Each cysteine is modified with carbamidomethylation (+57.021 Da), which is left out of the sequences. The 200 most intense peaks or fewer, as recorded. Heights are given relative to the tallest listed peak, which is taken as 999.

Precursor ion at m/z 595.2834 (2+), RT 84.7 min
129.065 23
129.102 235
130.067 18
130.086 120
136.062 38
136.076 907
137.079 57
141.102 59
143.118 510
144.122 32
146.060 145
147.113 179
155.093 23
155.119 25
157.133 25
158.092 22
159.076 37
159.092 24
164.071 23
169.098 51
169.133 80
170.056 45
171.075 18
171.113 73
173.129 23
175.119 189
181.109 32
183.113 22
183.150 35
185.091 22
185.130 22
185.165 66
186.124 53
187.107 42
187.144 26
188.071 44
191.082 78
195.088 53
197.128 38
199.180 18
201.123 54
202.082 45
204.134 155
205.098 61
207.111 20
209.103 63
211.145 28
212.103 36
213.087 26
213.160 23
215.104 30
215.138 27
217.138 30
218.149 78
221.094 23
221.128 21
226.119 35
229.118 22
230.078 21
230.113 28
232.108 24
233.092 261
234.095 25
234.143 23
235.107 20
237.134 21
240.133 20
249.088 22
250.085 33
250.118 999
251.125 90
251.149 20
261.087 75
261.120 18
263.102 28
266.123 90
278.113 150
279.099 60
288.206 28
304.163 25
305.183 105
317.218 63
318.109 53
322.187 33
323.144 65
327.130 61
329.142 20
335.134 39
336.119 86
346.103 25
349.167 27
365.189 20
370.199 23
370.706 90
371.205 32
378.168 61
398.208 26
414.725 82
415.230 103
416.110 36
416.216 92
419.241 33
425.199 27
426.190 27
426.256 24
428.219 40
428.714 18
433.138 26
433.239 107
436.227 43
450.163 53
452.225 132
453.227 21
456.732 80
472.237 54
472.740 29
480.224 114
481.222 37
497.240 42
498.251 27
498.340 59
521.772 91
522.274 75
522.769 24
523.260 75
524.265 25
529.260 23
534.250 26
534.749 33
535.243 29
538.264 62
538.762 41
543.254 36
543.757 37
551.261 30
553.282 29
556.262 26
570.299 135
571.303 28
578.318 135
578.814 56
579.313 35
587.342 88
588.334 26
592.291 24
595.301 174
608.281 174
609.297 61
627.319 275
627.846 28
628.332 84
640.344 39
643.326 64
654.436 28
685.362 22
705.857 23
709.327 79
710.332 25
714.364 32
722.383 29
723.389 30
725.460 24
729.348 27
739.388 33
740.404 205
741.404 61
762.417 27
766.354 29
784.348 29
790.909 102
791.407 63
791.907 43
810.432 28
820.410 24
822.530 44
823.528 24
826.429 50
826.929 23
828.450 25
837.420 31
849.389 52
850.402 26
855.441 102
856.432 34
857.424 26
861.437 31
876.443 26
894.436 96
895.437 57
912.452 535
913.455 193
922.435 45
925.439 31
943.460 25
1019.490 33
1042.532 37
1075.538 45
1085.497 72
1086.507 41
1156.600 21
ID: NYGDLGHQTGK [0.99]
Modifications: none | Chemical formula: C50H76N16O18 | Monoisotopic mass: 1188.5523 Da | Explained intensity: 51% | Bonds covered: 10 of 10 | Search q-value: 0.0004 | Source protein: ABC transporter, periplasmic substrate-binding protein (Rmet_1211, Q1LP29) | Position in protein: 262-272 | Peptide ends: one end was not made by the enzyme | Stretches of unproven order: none
Peaks accounted for: 129.102 = y1-H2O, 130.086 = y1-NH3, 136.076 = immonium Y, 137.079 = immonium Y 13C, 143.118 = internal LG-CO, 144.122 = internal LG-CO 13C, 147.113 = y1, 159.076 = internal TG, 171.113 = internal LG, 186.124 = y2-H2O, 187.107 = y2-NH3, 195.088 = internal GH, 201.123 = internal DL-CO, 204.134 = y2, 212.103 = internal QT-H2O, 221.094 = internal YG, 229.118 = internal DL, 230.113 = internal QT, 250.118 = a2, 261.087 = b2-NH3, 266.123 = internal HQ, 278.113 = b2, 305.183 = y3, 318.109 = b3-NH3, 323.144 = internal GHQ, 335.134 = b3, 336.119 = internal YGD, 370.706 = y7(2+), 371.205 = y7(2+) 13C, 415.230 = y4-H2O, 416.216 = y4-NH3, 428.219 = y8(2+), 433.138 = b4-NH3, 433.239 = y4, 436.227 = internal LGHQ, 450.163 = b4, 456.732 = y9(2+), 529.260 = y10-H2O(2+), 538.264 = y10(2+), 538.762 = y10(2+) 13C, 570.299 = y5, 571.303 = y5 13C, 627.319 = y6, 740.404 = y7, 741.404 = y7 13C, 837.420 = y8-H2O, 855.441 = y8, 894.436 = y9-H2O, 895.437 = y9-H2O 13C, 912.452 = y9, 913.455 = y9 13C

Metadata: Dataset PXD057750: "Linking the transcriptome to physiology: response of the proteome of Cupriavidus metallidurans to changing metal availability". Organism: Cupriavidus metallidurans CH34. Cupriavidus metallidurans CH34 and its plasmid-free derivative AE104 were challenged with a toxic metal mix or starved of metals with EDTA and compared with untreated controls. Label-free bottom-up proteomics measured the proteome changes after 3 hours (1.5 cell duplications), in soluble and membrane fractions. Sample details: medium: Tris-buffered mineral salt medium with sodium gluconate. The proteins were cleaved with trypsin. Note that the data were acquired on Orbitrap Exploris 480 with HCD fragmentation.